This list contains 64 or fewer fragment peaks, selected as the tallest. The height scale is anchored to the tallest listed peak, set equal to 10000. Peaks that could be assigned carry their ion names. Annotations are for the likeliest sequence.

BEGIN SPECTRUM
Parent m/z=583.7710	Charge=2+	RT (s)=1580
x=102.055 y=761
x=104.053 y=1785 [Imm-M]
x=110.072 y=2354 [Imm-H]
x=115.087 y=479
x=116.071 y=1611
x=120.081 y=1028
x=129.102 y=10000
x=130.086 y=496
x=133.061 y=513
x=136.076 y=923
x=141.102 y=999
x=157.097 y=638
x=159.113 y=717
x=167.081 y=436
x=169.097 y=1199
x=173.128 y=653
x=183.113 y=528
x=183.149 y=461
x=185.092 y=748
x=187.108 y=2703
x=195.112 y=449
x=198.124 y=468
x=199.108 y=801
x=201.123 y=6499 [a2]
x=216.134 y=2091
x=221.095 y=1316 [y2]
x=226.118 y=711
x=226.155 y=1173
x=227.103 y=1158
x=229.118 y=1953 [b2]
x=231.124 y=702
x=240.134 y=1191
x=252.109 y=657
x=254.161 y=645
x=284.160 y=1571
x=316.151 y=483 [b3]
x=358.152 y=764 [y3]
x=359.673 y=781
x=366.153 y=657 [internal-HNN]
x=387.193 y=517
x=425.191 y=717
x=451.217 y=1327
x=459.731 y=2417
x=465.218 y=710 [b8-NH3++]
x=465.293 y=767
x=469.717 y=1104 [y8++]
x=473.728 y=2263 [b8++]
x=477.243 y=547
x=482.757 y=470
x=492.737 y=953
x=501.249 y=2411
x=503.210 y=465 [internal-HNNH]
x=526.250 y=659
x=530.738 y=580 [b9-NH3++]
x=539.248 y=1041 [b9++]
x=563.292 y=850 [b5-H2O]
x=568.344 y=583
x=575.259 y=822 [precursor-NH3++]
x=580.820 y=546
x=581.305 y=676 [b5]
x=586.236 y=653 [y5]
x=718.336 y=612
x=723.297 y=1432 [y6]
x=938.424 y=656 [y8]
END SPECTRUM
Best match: DLSKHNNHMA - 99%
Mods: none
Calculated mass: 1165.5298 Da
Cleavages seen: 7 of 9
Observed mass: 1165.527 Da
Residues the ladder does not order: D1-L2

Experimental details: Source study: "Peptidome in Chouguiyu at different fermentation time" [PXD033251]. Origin (species): Siniperca chuatsi. The study profiles the peptidome of Chouguiyu, a traditional fermented mandarin fish, after 0, 4 and 8 days of fermentation, with three samples per time point. It aims to identify ACE inhibitory peptides, their precursor proteins, and the microbes whose proteases may form them. The sample: material: fermented fish (Chouguiyu); treatment: spontaneous fermentation; time: 8 days fermentation; extract: peptide extract (0.01 M HCl, ethanol deproteinised). These peptides were analyzed without prior protease digestion. MS/MS on Q Exactive HF, fragmentation by HCD.